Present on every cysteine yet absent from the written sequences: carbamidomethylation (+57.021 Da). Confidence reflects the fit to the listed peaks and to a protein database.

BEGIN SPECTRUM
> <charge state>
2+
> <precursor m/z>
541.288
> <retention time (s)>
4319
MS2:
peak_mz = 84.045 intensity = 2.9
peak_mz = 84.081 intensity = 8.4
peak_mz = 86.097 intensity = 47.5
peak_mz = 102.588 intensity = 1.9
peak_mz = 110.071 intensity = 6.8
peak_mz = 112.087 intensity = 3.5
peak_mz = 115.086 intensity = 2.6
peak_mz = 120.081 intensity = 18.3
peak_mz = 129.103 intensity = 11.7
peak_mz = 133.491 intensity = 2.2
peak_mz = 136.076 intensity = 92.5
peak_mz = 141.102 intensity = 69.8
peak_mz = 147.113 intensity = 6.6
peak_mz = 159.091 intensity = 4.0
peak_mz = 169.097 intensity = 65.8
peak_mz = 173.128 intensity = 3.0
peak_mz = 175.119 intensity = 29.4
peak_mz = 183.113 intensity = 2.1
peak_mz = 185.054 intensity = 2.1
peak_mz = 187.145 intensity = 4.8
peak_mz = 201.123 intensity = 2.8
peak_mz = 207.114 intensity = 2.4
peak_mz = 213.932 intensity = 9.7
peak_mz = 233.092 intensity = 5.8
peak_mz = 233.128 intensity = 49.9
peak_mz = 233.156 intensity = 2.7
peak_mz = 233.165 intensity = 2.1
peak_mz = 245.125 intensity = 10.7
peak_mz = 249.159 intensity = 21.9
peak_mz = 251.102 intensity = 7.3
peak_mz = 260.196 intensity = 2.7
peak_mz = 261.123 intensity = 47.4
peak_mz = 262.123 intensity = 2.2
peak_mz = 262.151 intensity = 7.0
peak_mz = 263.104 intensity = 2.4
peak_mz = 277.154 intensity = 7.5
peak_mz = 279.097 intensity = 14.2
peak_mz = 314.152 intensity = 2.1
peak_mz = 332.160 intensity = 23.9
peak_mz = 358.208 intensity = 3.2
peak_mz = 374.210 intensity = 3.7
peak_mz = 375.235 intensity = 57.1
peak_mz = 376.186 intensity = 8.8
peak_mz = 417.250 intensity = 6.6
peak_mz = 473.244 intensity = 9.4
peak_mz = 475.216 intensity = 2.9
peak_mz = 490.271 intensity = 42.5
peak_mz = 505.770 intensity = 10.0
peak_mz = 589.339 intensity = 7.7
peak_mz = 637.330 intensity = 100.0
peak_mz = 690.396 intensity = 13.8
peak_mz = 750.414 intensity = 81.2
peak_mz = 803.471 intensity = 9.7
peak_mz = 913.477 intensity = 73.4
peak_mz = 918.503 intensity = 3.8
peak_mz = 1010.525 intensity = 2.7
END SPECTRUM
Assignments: 175.119 [y1 +R] | 262.151 [y2 +S] | 375.235 [y3 +L] | 637.330 [y5 +FD] | 750.414 [y6 +I] | 913.477 [y7 +Y] | 1010.525 [y8 +P] | 505.770 [y8++] | 169.097 [b2 +AP] | 332.160 [b3 +Y] | 245.125 [y2-NH3] | 358.208 [y3-NH3] | 314.152 [b3-H2O] | 141.102 [a2] | 173.128 [int. LS-CO] | 183.113 [int. LS-H2O] | 201.123 [int. LS] | 233.128 [int. PY-CO] | 249.159 [int. YI-CO] | 261.123 [int. PY] | 263.104 [int. FD] | 277.154 [int. YI] | 374.210 [int. PYI] | 376.186 [int. IFD] | 86.097 [L/I immonium] | 112.087 [R-NH3 immonium] | 120.081 [F immonium] | 136.076 [Y immonium]
First choice: APYIFDLSR - very high, 99%
Chemical formula: C51H76N12O14; Monoisotopic mass: 1080.5604 Da; Explained intensity: 81%; Bond coverage: 7 of 8; Organism: Dreissena polymorpha

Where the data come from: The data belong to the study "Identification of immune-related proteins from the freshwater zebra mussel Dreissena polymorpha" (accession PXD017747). organism=Dreissena polymorpha. Proteins were digested with trypsin. Instrument | Q Exactive HF.